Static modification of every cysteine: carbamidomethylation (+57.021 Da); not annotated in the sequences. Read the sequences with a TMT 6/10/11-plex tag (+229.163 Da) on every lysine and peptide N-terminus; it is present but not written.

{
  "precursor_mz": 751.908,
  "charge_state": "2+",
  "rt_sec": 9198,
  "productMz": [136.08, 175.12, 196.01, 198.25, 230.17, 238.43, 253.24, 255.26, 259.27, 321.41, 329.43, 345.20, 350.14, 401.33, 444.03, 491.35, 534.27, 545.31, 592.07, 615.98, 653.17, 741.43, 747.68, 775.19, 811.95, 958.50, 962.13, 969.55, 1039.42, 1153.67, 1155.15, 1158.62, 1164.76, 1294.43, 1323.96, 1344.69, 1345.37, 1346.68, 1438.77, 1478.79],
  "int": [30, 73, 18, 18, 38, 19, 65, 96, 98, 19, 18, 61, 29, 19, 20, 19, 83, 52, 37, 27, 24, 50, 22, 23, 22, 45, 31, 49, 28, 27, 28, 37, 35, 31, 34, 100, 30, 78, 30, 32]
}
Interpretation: DVTPVLDMVER [near certain]
PTMs: only the fixed ones; Molecular formula: C62[13C]4H112N15[15N]O21S; Share of listed intensity explained: 31%; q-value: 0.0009; From protein: Ig-like domain-containing protein (MGAL_10B014430, A0A8B6GQQ8); Position in protein: 108-118; Protein's organism: Mytilus galloprovincialis; Order not shown by the fragments: V2-T3, P4-V5, L6-D7, M8-E10
What each peak is: 534.27: y_4; 175.12: y_1; 345.20: b_1; 545.31: b_3; 741.43: b_5; 969.55: b_7; 958.50: y_8; 230.17: intact tag; 1158.62: y_10

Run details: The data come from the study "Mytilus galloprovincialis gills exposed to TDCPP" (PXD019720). Sample organism: Mytilus galloprovincialis. Sample details: run type: fraction series; material: gills; mixed conditions: control, solvent control (acetone) and TDCPP 10 µg/L at 7 and 28 days; extract: high pH reversed-phase peptide fraction; fraction: fraction 3. Proteins were cut into peptides with trypsin. MS instrument: LTQ Orbitrap Elite.